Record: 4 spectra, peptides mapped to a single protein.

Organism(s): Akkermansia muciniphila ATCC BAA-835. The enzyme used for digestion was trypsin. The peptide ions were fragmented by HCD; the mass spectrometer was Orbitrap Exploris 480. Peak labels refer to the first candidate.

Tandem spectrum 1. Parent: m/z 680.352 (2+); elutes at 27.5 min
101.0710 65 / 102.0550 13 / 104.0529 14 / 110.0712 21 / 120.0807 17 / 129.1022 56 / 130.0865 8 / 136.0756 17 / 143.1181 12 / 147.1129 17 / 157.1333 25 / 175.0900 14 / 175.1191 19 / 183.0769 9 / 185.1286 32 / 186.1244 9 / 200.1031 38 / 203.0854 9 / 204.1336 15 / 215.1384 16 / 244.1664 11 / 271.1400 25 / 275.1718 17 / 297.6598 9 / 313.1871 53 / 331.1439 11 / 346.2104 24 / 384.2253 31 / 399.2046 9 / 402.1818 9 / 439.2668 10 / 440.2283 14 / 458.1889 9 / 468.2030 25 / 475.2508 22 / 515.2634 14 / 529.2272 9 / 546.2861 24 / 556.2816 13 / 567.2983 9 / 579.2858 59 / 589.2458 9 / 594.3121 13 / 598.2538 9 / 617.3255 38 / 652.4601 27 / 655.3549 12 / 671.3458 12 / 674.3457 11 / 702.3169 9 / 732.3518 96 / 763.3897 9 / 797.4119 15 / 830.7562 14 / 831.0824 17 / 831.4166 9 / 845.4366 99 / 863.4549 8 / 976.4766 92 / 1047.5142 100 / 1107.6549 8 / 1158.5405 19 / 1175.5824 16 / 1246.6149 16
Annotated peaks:
ion	m/z
y1	147.11
y2	204.13
y3	275.17
y4	346.21
y5	475.25
y6	546.29
y7	617.33
y8	732.35
y9	845.44
y10	976.48
y11	1047.51
y12	1175.58
y13	1246.61
b2	185.13
b3	313.19
b4	384.23
b5	515.26
y1-H2O	129.10
y1-NH3	130.09
y2-H2O	186.12
y12-NH3	1158.54
y12-H2O(2+)	579.29
a2	157.13
parent-H2O(2+)	671.35
internal AM-CO	175.09
internal AQ	200.10
internal AM	203.09
internal AQA	271.14
internal QAM	331.14
internal AQAM	402.18
immonium Q	101.07
immonium E	102.06
immonium M	104.05
What it could be:
1. IAQAMIDAAEAAGK: very high

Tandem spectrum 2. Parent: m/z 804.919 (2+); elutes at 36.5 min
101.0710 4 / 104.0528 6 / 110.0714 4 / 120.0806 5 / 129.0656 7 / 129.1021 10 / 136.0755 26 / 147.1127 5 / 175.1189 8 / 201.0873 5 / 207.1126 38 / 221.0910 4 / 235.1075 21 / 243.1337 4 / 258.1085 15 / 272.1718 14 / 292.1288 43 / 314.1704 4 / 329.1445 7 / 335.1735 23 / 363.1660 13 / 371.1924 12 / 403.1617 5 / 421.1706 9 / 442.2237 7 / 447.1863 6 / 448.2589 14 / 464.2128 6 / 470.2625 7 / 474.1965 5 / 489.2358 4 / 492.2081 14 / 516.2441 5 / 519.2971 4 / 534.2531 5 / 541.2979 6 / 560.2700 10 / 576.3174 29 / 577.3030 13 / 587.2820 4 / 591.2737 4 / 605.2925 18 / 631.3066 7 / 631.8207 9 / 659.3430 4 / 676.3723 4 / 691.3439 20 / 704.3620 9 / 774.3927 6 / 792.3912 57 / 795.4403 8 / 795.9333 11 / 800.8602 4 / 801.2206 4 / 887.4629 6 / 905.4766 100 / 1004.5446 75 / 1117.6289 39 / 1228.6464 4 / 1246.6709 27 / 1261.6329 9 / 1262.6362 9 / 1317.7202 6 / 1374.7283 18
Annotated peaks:
ion	m/z
y1	147.11
y3	335.17
y4	448.26
y5	519.30
y6	576.32
y7	691.34
y8	792.39
y9	905.48
y10	1004.54
y11	1117.63
y12	1246.67
y14	1374.73
b2	235.11
b3	292.13
b4	363.17
b5	492.21
b6	605.29
b7	704.36
y1-H2O	129.10
y9-H2O	887.46
b5-H2O	474.20
b6-H2O	587.28
a2	207.11
a5	464.21
internal GA-CO	101.07
internal GA	129.07
internal AE	201.09
internal YG	221.09
internal EL	243.13
internal GAE	258.11
internal AEL	314.17
internal GAEL	371.19
internal YGAE	421.17
immonium M	104.05
immonium Y	136.08
What it could be:
1. AYGAELVLTDGALGMK: very high

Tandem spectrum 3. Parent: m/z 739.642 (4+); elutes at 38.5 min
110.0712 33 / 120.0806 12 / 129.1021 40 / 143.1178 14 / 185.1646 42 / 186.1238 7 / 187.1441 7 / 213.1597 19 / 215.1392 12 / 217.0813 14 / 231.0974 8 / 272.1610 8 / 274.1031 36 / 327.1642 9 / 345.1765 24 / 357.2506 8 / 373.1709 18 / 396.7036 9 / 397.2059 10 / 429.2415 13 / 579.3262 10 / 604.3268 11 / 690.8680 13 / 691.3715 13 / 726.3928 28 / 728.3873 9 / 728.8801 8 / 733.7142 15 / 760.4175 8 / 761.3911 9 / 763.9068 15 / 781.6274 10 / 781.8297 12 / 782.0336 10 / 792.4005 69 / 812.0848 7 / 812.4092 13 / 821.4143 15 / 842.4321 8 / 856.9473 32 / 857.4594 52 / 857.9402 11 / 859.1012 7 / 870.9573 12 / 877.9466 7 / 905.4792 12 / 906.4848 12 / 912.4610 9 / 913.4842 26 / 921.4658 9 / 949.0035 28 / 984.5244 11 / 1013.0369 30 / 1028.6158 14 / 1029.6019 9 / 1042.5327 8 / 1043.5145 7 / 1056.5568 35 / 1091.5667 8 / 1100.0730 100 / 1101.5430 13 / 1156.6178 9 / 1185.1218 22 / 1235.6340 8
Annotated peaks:
ion	m/z
y9	1056.56
y13(2+)	728.39
y14(2+)	763.91
y15(2+)	856.95
y16(2+)	913.48
y17(2+)	949.00
y18(2+)	984.52
y19(2+)	1013.04
y21(2+)	1100.07
y21(3+)	733.71
y22(2+)	1156.62
y23(2+)	1185.12
y24(2+)	1235.63
b2	217.08
b3	274.10
b4	373.17
y1-H2O	129.10
y2-H2O	186.12
y21-NH3(2+)	1091.57
a4	345.18
internal LTG	272.16
What it could be:
1. TDGVLTGISSGAALWAATQVARRPENEGK: very high

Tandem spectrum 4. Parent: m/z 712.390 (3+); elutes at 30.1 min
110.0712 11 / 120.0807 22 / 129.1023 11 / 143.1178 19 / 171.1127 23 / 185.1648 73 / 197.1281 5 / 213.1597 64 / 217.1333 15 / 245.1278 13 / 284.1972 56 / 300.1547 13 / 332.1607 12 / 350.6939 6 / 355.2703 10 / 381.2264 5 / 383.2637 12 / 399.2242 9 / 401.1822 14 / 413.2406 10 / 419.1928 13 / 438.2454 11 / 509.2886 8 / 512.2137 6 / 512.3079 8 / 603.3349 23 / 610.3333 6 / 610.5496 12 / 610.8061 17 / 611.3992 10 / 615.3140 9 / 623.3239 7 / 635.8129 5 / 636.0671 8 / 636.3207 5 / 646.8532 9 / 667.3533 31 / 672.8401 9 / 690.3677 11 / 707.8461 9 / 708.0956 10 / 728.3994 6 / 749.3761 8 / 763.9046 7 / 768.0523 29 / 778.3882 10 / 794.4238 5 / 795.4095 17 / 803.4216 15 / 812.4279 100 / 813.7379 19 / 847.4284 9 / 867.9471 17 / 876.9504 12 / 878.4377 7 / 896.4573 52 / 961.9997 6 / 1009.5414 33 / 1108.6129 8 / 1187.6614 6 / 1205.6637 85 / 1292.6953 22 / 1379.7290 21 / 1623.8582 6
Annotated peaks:
ion	m/z
y3	381.23
y4	438.25
y5	509.29
y6	610.33
y7	667.35
y8	795.41
y9	896.46
y10	1009.54
y11	1108.61
y12	1205.66
y12(2+)	603.33
y13	1292.70
y13(2+)	646.85
y14	1379.73
y14(2+)	690.37
y15(2+)	763.90
y16	1623.86
y16(2+)	812.43
y17(2+)	876.95
y19(2+)	962.00
b2	213.16
b3	284.20
b4	383.26
b5	512.31
y1-H2O	129.10
y8-NH3	778.39
y12-H2O	1187.66
y16-H2O(2+)	803.42
y17-H2O(2+)	867.95
a2	185.16
a4	355.27
internal VA-CO	143.12
internal VA	171.11
internal PV	197.13
internal PF-CO	217.13
internal PF	245.13
internal AVE	300.15
internal PFS	332.16
internal VAVE	399.22
internal PFSS	419.19
internal PFSSPV	615.31
immonium H	110.07
immonium F	120.08
What it could be:
1. IVAVEPFSSPVLTQGTAGPHK: very high

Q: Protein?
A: Cysteine synthase (Amuc_2014, B2UP53).

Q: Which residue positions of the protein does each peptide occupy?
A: IAQAMIDAAEAAGK (49-62), AYGAELVLTDGALGMK (110-125), IVAVEPFSSPVLTQGTAGPHK (201-221), TDGVLTGISSGAALWAATQVARRPENEGK (260-288).

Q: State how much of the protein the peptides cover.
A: 80 of the 309 residues, or 26%.